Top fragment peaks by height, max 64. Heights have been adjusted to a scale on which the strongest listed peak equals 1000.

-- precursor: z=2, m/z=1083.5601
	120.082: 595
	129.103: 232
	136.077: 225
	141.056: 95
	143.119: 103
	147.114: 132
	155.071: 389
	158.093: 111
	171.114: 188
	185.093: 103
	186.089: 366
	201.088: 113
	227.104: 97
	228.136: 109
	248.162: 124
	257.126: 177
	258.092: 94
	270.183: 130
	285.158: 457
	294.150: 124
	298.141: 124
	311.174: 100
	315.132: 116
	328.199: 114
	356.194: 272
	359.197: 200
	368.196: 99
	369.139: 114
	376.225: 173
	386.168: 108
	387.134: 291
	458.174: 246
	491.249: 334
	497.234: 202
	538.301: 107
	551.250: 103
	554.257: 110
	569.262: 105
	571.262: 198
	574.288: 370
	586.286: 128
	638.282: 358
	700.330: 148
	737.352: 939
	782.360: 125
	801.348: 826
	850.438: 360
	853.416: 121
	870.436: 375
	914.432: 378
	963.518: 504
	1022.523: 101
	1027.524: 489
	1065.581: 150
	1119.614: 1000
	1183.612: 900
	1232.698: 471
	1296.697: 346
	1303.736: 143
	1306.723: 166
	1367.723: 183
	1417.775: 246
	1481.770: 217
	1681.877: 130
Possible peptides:
1) VANAESLNAIGVLIYM(ox)DQTK (confidence 99%)
Elemental formula: C94H156N24O32S
Mass error: +0.8 ppm
Matched intensity: 76%
Bond coverage: 16 of 19
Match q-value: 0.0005
Protein's organism: Homo sapiens
Precursor neutral mass: 2165.106 Da
Order taken from the database: V1-A2, S6-L7, G11-V12
Peak annotations: 147.114 y1, 248.162 y2, 376.225 y3, 491.249 y4, 638.282 y5, 801.348 y6, 914.432 y7, 1027.524 y8, 1183.612 y10, 1296.697 y11, 1367.723 y12, 1481.770 y13, 1681.877 y15, 171.114 b2, 285.158 b3, 356.194 b4, 870.436 b9, 129.103 y1-H2O, 359.197 y3-NH3, 574.288 y5-CH4SO, 737.352 y6-CH4SO, 850.438 y7-CH4SO, 963.518 y8-CH4SO, 1119.614 y10-CH4SO, 1232.698 y11-CH4SO, 1303.736 y12-CH4SO, 1417.775 y13-CH4SO, 554.257 b6-H2O, 853.416 b9-NH3, 1022.523 b11-H2O, 143.119 a2, 328.199 a4, 158.093 internal AN-CO, 186.089 internal AN, 201.088 internal AE, 228.136 internal LN, 257.126 internal ANA, 270.183 internal IGV, 315.132 internal NAE, 386.168 internal ANAE, 136.077 immonium Y

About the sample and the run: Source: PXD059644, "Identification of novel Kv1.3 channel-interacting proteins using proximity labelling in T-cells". This sample is of Homo sapiens origin. Sample details: strain: Jurkat clone E6-1; material: cells; medium: RPMI-1640 with 10% FBS. Protease for the digest: trypsin. Acquisition instrument: Q Exactive. Processing: isotope clusters collapsed and converted to charge 1; other peaks left as measured.